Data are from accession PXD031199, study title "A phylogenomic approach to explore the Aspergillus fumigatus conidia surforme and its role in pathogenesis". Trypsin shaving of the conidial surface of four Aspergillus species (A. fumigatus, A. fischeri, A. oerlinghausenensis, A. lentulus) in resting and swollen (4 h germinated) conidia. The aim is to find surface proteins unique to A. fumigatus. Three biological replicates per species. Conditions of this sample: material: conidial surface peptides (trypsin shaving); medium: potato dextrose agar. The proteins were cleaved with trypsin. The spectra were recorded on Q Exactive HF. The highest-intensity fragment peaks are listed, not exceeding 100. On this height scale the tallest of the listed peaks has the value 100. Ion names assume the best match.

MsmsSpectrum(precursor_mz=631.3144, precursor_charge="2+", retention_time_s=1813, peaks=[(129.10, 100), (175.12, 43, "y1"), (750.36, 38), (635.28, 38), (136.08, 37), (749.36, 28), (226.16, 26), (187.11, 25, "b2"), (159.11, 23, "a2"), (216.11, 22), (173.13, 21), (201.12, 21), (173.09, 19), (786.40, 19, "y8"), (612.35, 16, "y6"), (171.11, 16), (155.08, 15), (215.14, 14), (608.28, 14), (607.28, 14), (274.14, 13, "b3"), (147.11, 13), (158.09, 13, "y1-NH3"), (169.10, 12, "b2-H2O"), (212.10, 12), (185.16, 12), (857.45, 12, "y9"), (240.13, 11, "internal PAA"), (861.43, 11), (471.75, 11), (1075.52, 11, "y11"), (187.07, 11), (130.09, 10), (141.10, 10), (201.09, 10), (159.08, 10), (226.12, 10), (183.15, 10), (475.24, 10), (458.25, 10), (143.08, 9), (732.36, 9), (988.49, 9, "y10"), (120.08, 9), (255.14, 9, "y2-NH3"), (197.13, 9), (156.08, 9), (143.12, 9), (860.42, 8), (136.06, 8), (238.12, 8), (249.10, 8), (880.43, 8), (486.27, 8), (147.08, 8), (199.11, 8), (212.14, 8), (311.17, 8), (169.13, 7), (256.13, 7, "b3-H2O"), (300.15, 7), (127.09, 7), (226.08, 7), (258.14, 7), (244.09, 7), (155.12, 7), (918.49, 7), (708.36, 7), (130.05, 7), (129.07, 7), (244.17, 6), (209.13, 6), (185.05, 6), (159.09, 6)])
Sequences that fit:
* SVSMASSPAATPR - 0.99
Modified residues: none; Elemental formula: C51H88N16O19S; Precursor mass error: +0.8 ppm; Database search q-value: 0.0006; Neutral mass: 1260.614 Da; Order not fixed by the main ion series: S1-V2, P8-P12